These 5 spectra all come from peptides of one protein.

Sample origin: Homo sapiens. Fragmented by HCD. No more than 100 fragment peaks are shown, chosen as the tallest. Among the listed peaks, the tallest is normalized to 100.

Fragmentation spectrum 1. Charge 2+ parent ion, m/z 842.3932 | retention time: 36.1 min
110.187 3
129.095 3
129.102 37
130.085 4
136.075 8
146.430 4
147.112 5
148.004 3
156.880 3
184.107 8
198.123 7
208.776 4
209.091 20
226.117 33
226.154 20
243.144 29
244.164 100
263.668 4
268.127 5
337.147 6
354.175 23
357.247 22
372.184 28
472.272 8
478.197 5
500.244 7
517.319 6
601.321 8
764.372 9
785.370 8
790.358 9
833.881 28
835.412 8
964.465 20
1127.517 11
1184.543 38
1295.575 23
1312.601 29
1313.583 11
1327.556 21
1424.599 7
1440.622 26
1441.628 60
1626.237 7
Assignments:
- 147.112: y1
- 244.164: y2
- 357.247: y3
- 472.272: y4
- 601.321: y5
- 764.372: y6
- 835.412: y7
- 964.465: y8
- 1127.517: y9
- 1184.543: y10
- 1312.601: y11
- 1441.628: y12
- 785.370: y13(2+)
- 243.144: b2
- 372.184: b3
- 500.244: b4
- 1327.556: b11
- 1440.622: b12
- 129.102: y1-H2O
- 130.085: y1-NH3
- 226.154: y2-H2O
- 1295.575: y11-NH3
- 1424.599: y12-NH3
- 226.117: b2-NH3
- 354.175: b3-H2O
- 833.881: precursor-NH3(2+)
- 136.075: immonium Y
Assignment: NKEQGYEAYEDLPK
P(correct): 99%

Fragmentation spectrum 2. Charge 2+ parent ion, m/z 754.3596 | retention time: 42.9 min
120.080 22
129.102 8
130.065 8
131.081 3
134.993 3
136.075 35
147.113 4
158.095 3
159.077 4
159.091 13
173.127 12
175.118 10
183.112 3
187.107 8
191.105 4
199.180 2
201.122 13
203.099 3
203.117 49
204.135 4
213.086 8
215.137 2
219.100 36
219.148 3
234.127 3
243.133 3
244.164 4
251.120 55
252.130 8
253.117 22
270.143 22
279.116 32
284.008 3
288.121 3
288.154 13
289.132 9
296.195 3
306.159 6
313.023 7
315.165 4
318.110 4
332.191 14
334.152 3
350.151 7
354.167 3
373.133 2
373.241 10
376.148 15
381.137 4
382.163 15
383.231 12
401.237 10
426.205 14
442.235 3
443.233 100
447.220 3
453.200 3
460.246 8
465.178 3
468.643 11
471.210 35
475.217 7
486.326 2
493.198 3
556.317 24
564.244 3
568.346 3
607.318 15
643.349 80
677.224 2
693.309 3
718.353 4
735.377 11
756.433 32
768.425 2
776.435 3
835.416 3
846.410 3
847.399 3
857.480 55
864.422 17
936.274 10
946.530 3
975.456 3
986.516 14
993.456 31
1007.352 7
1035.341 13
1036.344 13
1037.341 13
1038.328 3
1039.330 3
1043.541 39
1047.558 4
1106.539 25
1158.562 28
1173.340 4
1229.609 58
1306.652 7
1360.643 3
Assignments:
- 175.118: y1
- 443.233: y4
- 556.317: y5
- 643.349: y6
- 756.433: y7
- 857.480: y8
- 986.516: y9
- 1043.541: y10
- 1158.562: y11
- 1229.609: y12
- 1360.643: y13
- 279.116: b2
- 350.151: b3
- 465.178: b4
- 426.205: y4-NH3
- 251.120: a2
- 173.127: internal IS-CO
- 183.112: internal IS-H2O
- 201.122: internal IS
- 215.137: internal TI
- 318.110: internal MAD
- 373.133: internal ADGE
- 120.080: immonium F
Assignment: FMADGETISLPGNR
P(correct): 99%

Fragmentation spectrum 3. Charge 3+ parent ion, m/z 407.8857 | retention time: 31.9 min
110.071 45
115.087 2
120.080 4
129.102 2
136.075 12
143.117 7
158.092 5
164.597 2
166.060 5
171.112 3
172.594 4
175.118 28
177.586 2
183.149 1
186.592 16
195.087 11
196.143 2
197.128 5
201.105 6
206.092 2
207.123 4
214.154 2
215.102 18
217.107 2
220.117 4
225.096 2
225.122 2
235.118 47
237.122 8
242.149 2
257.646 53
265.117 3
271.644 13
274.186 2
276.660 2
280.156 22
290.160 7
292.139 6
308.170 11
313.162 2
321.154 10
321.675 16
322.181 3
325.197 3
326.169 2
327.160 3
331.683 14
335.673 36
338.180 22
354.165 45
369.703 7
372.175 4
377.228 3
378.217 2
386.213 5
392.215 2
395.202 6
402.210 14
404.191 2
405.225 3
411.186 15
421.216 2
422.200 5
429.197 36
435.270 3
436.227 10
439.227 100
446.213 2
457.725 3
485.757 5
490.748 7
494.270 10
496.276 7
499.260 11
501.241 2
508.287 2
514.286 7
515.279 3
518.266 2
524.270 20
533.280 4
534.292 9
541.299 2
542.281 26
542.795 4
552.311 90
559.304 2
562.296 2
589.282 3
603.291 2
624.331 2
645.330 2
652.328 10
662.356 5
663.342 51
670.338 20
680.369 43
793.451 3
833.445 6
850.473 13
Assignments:
- 175.118: y1
- 338.180: y2
- 439.227: y3
- 220.117: y3(2+)
- 552.311: y4
- 276.660: y4(2+)
- 680.369: y5
- 793.451: y6
- 850.473: y7
- 494.270: y8(2+)
- 542.795: y9(2+)
- 235.118: b2
- 372.175: b3
- 186.592: b3(2+)
- 429.197: b4
- 215.102: b4(2+)
- 542.281: b5
- 271.644: b5(2+)
- 670.338: b6
- 335.673: b6(2+)
- 392.215: b7(2+)
- 524.270: b9(2+)
- 158.092: y1-NH3
- 321.154: y2-NH3
- 421.216: y3-H2O
- 422.200: y3-NH3
- 662.356: y5-H2O
- 663.342: y5-NH3
- 331.683: y5-H2O(2+)
- 833.445: y7-NH3
- 485.757: y8-NH3(2+)
- 217.107: b2-H2O
- 354.165: b3-H2O
- 177.586: b3-H2O(2+)
- 411.186: b4-H2O
- 652.328: b6-H2O
- 327.160: b6-NH3(2+)
- 207.123: a2
- 514.286: a5
- 402.210: precursor-NH3(3+)
- 143.117: internal GL-CO
- 171.112: internal GL
- 195.087: internal HG
- 214.154: internal LQ-CO
- 237.122: internal TY-CO
- 242.149: internal LQ
- 265.117: internal TY
- 292.139: internal PHG
- 308.170: internal HGL
- 405.225: internal PHGL
- 436.227: internal HGLQ
- 533.280: internal PHGLQ
- 110.071: immonium H
- 136.075: immonium Y
Assignment: HPHGLQITYR
P(correct): 99%

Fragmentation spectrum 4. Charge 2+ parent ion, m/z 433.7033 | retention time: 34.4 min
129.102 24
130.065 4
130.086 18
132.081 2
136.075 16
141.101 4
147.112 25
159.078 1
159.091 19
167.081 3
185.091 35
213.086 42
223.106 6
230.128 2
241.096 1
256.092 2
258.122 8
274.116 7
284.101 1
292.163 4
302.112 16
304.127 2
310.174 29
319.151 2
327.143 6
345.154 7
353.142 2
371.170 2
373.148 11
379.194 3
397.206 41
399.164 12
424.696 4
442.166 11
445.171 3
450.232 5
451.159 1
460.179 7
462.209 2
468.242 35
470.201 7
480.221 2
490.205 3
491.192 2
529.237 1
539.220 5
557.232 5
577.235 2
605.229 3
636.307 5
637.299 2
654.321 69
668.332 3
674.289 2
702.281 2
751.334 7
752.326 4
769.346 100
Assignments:
- 147.112: y1
- 310.174: y2
- 397.206: y3
- 468.242: y4
- 654.321: y5
- 769.346: y6
- 213.086: b2
- 399.164: b3
- 470.201: b4
- 557.232: b5
- 129.102: y1-H2O
- 130.086: y1-NH3
- 292.163: y2-H2O
- 379.194: y3-H2O
- 450.232: y4-H2O
- 636.307: y5-H2O
- 637.299: y5-NH3
- 319.151: y5-NH3(2+)
- 751.334: y6-H2O
- 752.326: y6-NH3
- 539.220: b5-H2O
- 702.281: b6-H2O
- 185.091: a2
- 371.170: a3
- 529.237: a5
- 424.696: precursor-H2O(2+)
- 230.128: internal WA-CO
- 258.122: internal WA
- 274.116: internal DW-CO
- 302.112: internal DW
- 327.143: internal WAS-H2O
- 345.154: internal WAS
- 373.148: internal DWA
- 460.179: internal DWAS
- 136.075: immonium Y
- 159.091: immonium W
Assignment: PDWASYK
P(correct): 99%

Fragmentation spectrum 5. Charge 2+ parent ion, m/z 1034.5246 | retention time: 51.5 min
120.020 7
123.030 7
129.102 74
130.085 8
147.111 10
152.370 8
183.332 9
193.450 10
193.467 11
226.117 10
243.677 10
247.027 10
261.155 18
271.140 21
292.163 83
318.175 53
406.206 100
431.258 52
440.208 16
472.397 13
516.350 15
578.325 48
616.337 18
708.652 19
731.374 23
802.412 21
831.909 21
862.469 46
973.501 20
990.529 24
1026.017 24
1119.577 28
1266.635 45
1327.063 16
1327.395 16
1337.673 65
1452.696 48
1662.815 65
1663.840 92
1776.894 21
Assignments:
- 147.111: y1
- 261.155: y2
- 318.175: y3
- 431.258: y4
- 578.325: y5
- 862.469: y8
- 990.529: y9
- 1119.577: y10
- 1266.635: y11
- 1337.673: y12
- 1452.696: y13
- 1662.815: y15
- 831.909: y15(2+)
- 1776.894: y16
- 292.163: b2
- 406.206: b3
- 616.337: b5
- 731.374: b6
- 802.412: b7
- 129.102: y1-H2O
- 130.085: y1-NH3
- 973.501: y9-NH3
- 1026.017: precursor-NH3(2+)
- 440.208: internal NPLD
Assignment: YKNPLDAFEQGQVFLGNK
P(correct): 99%

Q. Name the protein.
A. Arf-GAP with dual PH domain-containing protein 2 (ADAP2, Q9NPF8).

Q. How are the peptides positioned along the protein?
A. PDWASYK (33-39), FMADGETISLPGNR (122-135), HPHGLQITYR (194-203), YKNPLDAFEQGQVFLGNK (290-307), NKEQGYEAYEDLPK (306-319).

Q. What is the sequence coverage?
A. Coverage 16% (61/381 residues).